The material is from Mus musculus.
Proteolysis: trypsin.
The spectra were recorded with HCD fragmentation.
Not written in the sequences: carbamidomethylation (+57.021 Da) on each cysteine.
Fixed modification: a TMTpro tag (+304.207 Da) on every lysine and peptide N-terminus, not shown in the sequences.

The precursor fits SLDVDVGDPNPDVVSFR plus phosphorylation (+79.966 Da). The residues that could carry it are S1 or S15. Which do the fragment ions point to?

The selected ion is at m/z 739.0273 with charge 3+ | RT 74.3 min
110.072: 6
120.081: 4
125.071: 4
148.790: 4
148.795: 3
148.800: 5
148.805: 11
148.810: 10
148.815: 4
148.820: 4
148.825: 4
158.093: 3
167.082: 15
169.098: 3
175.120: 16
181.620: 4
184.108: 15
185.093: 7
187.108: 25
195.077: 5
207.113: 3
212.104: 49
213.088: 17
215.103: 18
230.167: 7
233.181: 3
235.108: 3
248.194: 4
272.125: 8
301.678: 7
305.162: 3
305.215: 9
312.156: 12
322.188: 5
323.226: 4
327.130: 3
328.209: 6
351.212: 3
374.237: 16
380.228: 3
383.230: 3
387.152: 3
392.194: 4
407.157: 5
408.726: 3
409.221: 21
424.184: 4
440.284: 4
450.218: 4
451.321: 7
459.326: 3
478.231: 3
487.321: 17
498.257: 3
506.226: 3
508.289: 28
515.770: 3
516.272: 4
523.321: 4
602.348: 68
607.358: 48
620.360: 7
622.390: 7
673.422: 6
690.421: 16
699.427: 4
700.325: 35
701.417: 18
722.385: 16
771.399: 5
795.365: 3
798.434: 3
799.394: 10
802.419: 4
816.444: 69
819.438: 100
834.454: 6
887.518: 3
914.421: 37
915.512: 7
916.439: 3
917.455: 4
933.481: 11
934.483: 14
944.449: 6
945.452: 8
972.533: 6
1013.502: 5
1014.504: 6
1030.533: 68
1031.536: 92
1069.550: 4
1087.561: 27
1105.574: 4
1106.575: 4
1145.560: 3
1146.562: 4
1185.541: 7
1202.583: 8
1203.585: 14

It is S1, and not S15, that fits y5 at 607.358, y7 at 819.438 and y9 at 1030.533. Result: site S1, S[Phospho]LDVDVGDPNPDVVSFR.

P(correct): 99%
Fragment assignments: [(819.438, "y7"), (816.444, "b5-H3PO4"), (1030.533, "y9"), (602.348, "b3-H3PO4"), (212.104, "int(PN)"), (607.358, "y5"), (914.421, "b5"), (700.325, "b3"), (508.289, "y4"), (1087.561, "b8-H3PO4"), (187.108, "int(VS)"), (409.221, "y3"), (701.417, "b4-H3PO4"), (215.103, "int(DV)"), (487.321, "b2-H3PO4"), (213.088, "int(DP)"), (722.385, "y6"), (175.120, "y1"), (184.108, "int(PN-CO)"), (312.156, "int(PDV)"), (933.481, "y8"), (799.394, "b4"), (305.215, "intact tag"), (1202.583, "y11"), (272.125, "int(DVG)"), (185.093, "int(DP-CO)"), (1185.541, "b8"), (915.512, "b6-H3PO4"), (972.533, "b7-H3PO4"), (322.188, "y2"), (771.399, "a4"), (424.184, "int(DPNP)"), (392.194, "y3-NH3"), (802.419, "y7-NH3"), (120.081, "Imm-F"), (516.272, "y9^2 isotope"), (305.162, "y2-NH3"), (515.770, "y9^2"), (207.113, "int(SF-CO)"), (387.152, "int(DVGD)"), (327.130, "int(DPN)"), (1145.560, "y10"), (169.098, "int(VS-H2O)"), (235.108, "int(SF)"), (498.257, "int(PDVVS)"), (158.093, "y1-NH3")]